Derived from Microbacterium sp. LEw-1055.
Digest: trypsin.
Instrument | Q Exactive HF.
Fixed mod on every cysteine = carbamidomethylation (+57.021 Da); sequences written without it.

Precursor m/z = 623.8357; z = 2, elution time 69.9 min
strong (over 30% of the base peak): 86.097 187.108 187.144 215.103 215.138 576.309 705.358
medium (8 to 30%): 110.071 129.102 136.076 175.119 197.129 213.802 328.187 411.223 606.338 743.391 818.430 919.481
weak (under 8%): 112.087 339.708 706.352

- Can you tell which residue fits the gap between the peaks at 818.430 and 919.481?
  Subtraction gives 101.051, which matches the residue mass of threonine (T) (101.048).

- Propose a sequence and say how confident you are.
  DVLTIEGSVASR
Est. probability: 99%

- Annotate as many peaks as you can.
  86.097 → imm(L/I)
187.108 → a2
215.103 → b2
187.144 → internal-LT-CO
705.358 → y7
215.138 → internal-LT
576.309 → y6
818.430 → y8
919.481 → y9
175.119 → y1
197.129 → internal-LT-H2O
411.223 → b4-H2O
328.187 → b3
112.087 → imm(R-NH3)

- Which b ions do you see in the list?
  b2 and b3.